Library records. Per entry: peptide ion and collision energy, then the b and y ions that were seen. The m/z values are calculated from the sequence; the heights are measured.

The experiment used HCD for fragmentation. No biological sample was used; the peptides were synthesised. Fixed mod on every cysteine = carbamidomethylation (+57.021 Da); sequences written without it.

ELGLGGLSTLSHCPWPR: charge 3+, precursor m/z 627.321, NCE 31
175.119 15 y1
243.134 15 b2
272.172 7 y2
300.155 7 b3
555.304 21 y4
577.282 5 y9++
620.798 16 y10++
677.340 14 y11++
705.851 18 y12++
715.334 19 y5
734.362 100 y13++
790.904 6 y14++
819.414 40 y15++
852.393 14 y6
939.425 25 y7
1052.509 5 y8
1153.557 5 y9
1240.589 5 y10

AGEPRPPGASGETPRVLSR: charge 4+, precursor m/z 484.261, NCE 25
129.066 6 b2
175.119 1 y1
256.135 1 b5++
258.108 4 b3
304.661 1 b6++
338.861 1 y9+++
364.232 1 y6++
367.872 1 y10+++
414.756 2 y7++
417.217 1 b9++
475.260 1 y14+++
479.277 1 y8++
507.788 3 y9++
511.262 1 b5
527.294 1 y15+++
551.304 5 y10++
559.645 100 y16+++
586.823 1 y11++
602.659 11 y17+++
615.333 2 y12++
621.666 30 y18+++
663.860 1 y13++
712.386 3 y14++
833.426 1 b9

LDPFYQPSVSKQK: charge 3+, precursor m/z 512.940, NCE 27
147.113 3 y1
229.118 30 b2
275.171 3 y2
387.229 8 y7++
403.266 1 y3
490.298 11 y4
532.790 12 y9++
589.367 9 y5
606.325 15 y10++
636.303 1 b5
654.851 100 y11++
676.399 4 y6
712.364 8 y12++
764.361 1 b6
773.452 37 y7
901.510 4 y8
1064.573 9 y9
1211.642 1 y10

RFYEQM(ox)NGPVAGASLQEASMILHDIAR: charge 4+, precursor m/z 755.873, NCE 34
175.119 62 y1
246.156 23 y2
304.177 17 b2
359.240 34 y3
436.192 20 b6++
467.240 58 b3
474.267 57 y4
521.724 100 b8++
528.287 12 y9++
596.283 72 b4
611.326 72 y5
628.327 29 y11++
660.351 18 y19+++
692.356 39 y12++
724.410 61 y6
748.898 24 y13++
792.414 43 y14++
827.933 29 y15++
837.494 57 y7
856.443 100 y16++
891.962 74 y17++
906.439 19 y25+++
941.496 27 y18++
968.535 39 y8
990.023 36 y19++
1042.441 72 b8
1055.567 78 y9
1126.604 78 y10
1255.646 55 y11
1383.705 26 y12

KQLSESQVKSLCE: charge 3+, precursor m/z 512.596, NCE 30
148.060 100 y1
308.091 10 y2
370.245 6 b3
457.277 10 b4
558.306 7 b10++
586.320 10 b5
614.848 11 b11++
636.302 24 y5
673.352 6 b6
694.864 29 b12++
735.371 8 y6
801.410 9 b7
900.479 9 b8

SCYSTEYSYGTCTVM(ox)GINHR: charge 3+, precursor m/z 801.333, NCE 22
175.119 2 y1
248.070 39 b2
411.133 11 b3
426.221 1 y3
498.165 2 b4
631.292 4 y11++
712.824 6 y12++
728.256 2 b6
756.340 13 y13++
837.872 32 y14++
902.393 22 y15++
952.917 31 y16++
996.433 72 y17++
1077.965 100 y18++